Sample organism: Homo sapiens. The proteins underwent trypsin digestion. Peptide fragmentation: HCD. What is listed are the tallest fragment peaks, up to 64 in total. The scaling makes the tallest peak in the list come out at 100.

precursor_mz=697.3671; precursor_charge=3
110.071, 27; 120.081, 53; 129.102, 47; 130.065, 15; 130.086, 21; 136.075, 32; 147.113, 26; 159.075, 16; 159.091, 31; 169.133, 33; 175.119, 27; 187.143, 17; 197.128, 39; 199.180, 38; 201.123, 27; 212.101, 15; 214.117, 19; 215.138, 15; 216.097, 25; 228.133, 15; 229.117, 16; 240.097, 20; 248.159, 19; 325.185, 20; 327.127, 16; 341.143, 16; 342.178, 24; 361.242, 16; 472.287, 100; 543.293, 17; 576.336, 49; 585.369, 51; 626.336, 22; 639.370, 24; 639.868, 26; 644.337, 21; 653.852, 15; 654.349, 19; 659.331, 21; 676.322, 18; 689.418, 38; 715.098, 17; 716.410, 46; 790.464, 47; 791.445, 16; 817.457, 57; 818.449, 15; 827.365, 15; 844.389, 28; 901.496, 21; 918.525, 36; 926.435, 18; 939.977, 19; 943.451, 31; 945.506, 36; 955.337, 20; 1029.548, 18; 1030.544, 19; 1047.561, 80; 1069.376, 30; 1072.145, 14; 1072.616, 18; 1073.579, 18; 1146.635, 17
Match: VNQWTTNVVEQTLSQLTK selected as M+1
How sure: 0.90
Chemical formula: C91H149N25O31 | Matched intensity: 36% | Source protein: Dynein light chain Tctex-type 1 (DYNLT1, P63172) | Residues: 39-56 | Organism: Homo sapiens | Order not fixed by the main ion series: V1-N2, W4-N7, S14-Q15
Labelled peaks:
129.102,y1-H2O
130.086,y1-NH3
147.113,y1
159.091,Imm-W
214.117,b2
248.159,y2
342.178,b3
361.242,y3
576.336,y5
689.418,y6
790.464,y7
827.365,b7-NH3
844.389,b7
901.496,y8-NH3
918.525,y8
926.435,b8-NH3
943.451,b8
1029.548,y9-H2O
1030.544,y9-NH3
1047.561,y9
1146.635,y10